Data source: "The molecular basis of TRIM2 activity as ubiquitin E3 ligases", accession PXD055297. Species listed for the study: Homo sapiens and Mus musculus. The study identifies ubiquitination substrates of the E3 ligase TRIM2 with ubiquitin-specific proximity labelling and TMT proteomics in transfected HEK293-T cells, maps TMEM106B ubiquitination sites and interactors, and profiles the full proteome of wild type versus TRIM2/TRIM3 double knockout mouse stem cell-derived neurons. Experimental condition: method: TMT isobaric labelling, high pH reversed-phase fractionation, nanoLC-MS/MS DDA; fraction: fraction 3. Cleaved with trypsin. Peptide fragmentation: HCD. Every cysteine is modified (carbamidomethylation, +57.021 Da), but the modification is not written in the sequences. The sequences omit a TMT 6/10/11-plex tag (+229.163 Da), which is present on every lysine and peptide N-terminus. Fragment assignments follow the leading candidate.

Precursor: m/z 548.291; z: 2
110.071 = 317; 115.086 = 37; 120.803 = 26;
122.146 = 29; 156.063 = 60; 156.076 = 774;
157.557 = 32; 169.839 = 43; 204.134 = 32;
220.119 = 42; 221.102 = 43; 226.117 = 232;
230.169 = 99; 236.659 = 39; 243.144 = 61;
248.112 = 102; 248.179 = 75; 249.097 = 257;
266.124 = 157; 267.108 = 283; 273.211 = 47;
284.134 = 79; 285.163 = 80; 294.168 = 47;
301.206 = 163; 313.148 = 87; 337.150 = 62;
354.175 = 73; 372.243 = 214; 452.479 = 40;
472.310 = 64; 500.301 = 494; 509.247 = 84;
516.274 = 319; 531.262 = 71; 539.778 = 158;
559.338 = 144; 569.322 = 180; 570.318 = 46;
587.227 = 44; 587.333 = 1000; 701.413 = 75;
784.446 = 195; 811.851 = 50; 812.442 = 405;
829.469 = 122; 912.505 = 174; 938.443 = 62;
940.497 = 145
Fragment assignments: y1+ (156.076), y2+ (284.134), y4+ (509.247), b1+ (301.206), b2+ (372.243), b3+ (500.301), b4+ (587.333), b6+ (812.442), b7+ (940.497), y2-H2O+ (266.124), y2-NH3+ (267.108), b4-H2O+ (569.322), a1+ (273.211), a3+ (472.310), a4+ (559.338), a6+ (784.446), a7+ (912.505), precursor-NH3++ (539.778), internal PQ (226.117), internal QSP (313.148), internal PQQ (354.175), Imm-H (110.071), cleaved tag (230.169)
Best match: AAQSPQQH [0.99]
Calculated mass: 1094.5672 Da
Measured neutral mass: 1094.567 Da
Peptide ends: one end was not made by the enzyme